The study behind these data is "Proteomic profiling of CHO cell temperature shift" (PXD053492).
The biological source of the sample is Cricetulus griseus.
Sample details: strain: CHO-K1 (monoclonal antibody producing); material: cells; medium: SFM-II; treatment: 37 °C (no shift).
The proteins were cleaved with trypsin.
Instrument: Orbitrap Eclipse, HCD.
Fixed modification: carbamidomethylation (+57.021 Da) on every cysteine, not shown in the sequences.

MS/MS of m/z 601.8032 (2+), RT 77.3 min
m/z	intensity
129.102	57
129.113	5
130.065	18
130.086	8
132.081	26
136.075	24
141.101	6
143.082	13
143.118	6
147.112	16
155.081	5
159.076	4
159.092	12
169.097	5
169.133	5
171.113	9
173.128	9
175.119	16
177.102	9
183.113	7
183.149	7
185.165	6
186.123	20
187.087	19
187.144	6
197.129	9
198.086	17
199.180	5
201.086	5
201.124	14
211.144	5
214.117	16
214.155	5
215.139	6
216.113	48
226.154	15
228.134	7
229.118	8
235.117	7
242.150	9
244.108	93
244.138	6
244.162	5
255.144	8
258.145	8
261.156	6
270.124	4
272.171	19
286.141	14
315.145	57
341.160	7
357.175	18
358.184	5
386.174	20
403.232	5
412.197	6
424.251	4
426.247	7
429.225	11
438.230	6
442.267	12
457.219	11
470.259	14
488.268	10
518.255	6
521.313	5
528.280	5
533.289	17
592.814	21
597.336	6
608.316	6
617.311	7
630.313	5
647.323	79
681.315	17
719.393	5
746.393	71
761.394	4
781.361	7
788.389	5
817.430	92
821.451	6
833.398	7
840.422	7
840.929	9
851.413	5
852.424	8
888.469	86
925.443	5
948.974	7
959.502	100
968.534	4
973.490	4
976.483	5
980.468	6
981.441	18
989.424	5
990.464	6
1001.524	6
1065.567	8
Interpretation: GWAAAVNFNPR [almost certain, 99%]
Mods: none
Share of listed intensity explained: 52%
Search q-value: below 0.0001
Measured neutral mass: 1201.592 Da
Order not shown by the fragments: G1-W2, N7-N9
Interpreted peaks:
959.50  y9
244.11  b2
817.43  y7
888.47  y8
647.32  y5
746.39  y6
315.15  b3
216.11  a2
186.12  internal VN-28
272.17  y2
214.12  internal VN
175.12  y1
143.08  internal AA
159.09  W immonium
429.23  a5
457.22  b5
171.11  internal AV
242.15  internal AAV
255.14  y2-17
143.12  internal AV-28
129.11  R immonium